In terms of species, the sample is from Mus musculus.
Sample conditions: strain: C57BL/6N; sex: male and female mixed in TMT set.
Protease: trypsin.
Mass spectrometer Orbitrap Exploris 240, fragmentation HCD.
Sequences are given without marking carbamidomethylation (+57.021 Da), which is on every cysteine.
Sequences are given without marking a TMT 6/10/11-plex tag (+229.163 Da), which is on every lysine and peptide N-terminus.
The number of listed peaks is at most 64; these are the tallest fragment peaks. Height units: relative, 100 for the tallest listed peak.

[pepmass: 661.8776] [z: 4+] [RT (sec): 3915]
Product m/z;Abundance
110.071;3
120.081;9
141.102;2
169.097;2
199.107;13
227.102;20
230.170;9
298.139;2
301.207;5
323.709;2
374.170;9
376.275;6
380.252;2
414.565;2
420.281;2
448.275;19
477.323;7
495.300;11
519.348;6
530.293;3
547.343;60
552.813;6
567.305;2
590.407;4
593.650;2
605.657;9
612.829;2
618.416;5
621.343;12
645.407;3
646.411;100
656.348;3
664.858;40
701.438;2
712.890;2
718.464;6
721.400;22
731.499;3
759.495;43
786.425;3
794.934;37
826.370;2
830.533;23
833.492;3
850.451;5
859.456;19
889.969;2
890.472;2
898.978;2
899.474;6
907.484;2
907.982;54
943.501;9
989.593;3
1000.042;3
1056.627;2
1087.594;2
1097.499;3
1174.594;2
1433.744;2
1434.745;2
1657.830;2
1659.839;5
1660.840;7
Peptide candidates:
1. AFVVLAPEFLSHDRDQLTK [almost certain]
PTMs: only the fixed ones
Formula: C116[13C]8H196N28[15N]2O33
Calculated mass: 2643.4790 Da
Intensity explained: 94%
Backbone bonds with an ion: 18 of 18
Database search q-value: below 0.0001
Taxon: Mus musculus
Residues the ladder does not order: none
Ion assignments: {"376.275": "y1", "477.323": "y2", "590.407": "y3", "718.464": "y4", "833.492": "y5", "989.593": "y6", "495.300": "y6^2+", "552.813": "y7^2+", "621.343": "y8^2+", "414.565": "y8^3+", "664.858": "y9^2+", "721.400": "y10^2+", "794.934": "y11^2+", "530.293": "y11^3+", "859.456": "y12^2+", "907.982": "y13^2+", "605.657": "y13^3+", "943.501": "y14^2+", "1000.042": "y15^2+", "301.207": "b1", "448.275": "b2", "547.343": "b3", "646.411": "b4", "759.495": "b5", "830.533": "b6", "1056.627": "b8", "701.438": "y4-NH3", "1087.594": "y7-NH3", "612.829": "y8-NH3^2+", "656.348": "y9-NH3^2+", "712.890": "y10-NH3^2+", "786.425": "y11-NH3^2+", "850.451": "y12-H2O^2+", "898.978": "y13-H2O^2+", "899.474": "y13-NH3^2+", "420.281": "a2", "519.348": "a3", "618.416": "a4", "731.499": "a5", "141.102": "AP-CO internal", "169.097": "AP internal", "199.107": "PE-CO internal", "227.102": "PE internal", "298.139": "APE internal", "374.170": "PEF internal", "110.071": "imm(H)", "120.081": "imm(F)", "230.170": "tag ion"}